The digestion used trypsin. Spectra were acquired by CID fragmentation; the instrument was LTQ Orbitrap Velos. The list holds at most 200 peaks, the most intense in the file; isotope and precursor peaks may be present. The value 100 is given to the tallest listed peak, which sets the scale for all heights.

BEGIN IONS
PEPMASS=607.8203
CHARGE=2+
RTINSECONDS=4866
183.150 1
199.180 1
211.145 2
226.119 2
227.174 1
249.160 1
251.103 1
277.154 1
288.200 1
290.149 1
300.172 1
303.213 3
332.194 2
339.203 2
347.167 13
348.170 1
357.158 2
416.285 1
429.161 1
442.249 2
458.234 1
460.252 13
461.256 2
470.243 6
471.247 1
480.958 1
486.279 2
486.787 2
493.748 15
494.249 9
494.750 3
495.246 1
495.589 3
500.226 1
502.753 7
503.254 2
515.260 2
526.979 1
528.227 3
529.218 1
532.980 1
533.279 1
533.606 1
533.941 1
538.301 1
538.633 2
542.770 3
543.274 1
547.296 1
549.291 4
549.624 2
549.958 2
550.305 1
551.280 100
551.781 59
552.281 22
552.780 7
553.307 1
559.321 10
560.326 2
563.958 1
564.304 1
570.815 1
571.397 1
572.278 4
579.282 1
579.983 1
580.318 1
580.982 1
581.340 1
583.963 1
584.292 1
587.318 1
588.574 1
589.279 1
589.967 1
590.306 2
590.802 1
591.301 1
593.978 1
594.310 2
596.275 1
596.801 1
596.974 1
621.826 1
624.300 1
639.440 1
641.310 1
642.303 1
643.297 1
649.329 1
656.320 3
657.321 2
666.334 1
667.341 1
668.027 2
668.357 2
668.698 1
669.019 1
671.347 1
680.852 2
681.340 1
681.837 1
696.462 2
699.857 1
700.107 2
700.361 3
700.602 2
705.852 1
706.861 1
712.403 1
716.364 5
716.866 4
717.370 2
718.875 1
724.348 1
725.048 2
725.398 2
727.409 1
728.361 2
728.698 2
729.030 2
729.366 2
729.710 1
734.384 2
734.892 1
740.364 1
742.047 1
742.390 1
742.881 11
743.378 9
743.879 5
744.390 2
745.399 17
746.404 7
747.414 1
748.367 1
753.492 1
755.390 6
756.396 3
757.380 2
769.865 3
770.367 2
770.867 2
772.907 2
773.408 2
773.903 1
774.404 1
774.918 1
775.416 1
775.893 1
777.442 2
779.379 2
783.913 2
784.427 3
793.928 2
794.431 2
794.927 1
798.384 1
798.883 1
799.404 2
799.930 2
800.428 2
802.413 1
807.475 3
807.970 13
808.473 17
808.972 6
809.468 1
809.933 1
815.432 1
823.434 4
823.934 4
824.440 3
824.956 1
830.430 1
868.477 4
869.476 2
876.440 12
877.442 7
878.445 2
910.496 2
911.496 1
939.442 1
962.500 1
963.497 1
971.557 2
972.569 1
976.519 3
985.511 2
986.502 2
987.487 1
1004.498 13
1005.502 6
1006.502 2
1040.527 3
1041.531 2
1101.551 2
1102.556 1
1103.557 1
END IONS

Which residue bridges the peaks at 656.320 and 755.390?
Peak-to-peak difference 99.070; matches valine (V), residue mass 99.068.

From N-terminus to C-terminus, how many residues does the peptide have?
Residues: 10.

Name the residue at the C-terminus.
Arginine [R].

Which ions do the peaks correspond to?
y(2) +DR 290.149, y(3) +G 347.167, y(4) +L 460.252, y(5) +V 559.321, y(6) +W 745.399, y(7) +M 876.440, y(8) +Q 1004.498, y(8)^2 502.753, y(9) +P 1101.551, y(9)^2 551.280, b(2) +IP 211.145, b(3) +Q 339.203, b(4) +M 470.243, b(5) +W 656.320, b(6) +V 755.390, b(7) +L 868.477, b(9) +GD 1040.527, y(8)-H2O^2 493.748, y(9)-NH3^2 542.770, a(2) 183.150, a(4) 442.249, internal-PQ 226.119, internal-PQM 357.158, internal-PQMWV 642.303, y(3) M+1 348.170, y(4) M+1 461.256, b(4) M+1 471.247, y(8)-H2O^2 M+1 494.249, y(8)-H2O^2 M+2 494.750, y(8)^2 M+1 503.254, y(9)-NH3^2 M+1 543.274, y(9)^2 M+1 551.781, y(9)^2 M+2 552.281, y(9)^2 M+3 552.780, y(5) M+1 560.326, b(5) M+1 657.321, y(6) M+1 746.404, y(6) M+2 747.414, b(6) M+1 756.396, b(7) M+1 869.476, y(7) M+1 877.442, y(7) M+2 878.445, y(8) M+1 1005.502, y(8) M+2 1006.502, b(9) M+1 1041.531, y(9) M+1 1102.556, y(9) M+2 1103.557

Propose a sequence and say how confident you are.
IPQMWVLGDR (confidence 0.99)

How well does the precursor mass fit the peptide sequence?
The calculated m/z is 607.8212, so the error is -1.4 ppm.

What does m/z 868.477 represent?
The peak at m/z 868.477 comes from b(7), that is, the first 7 residues (IPQMWVL), charge 1+.

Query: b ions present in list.
b2, b3, b4, b5, b6, b7 and b9.

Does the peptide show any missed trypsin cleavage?
Count: 0.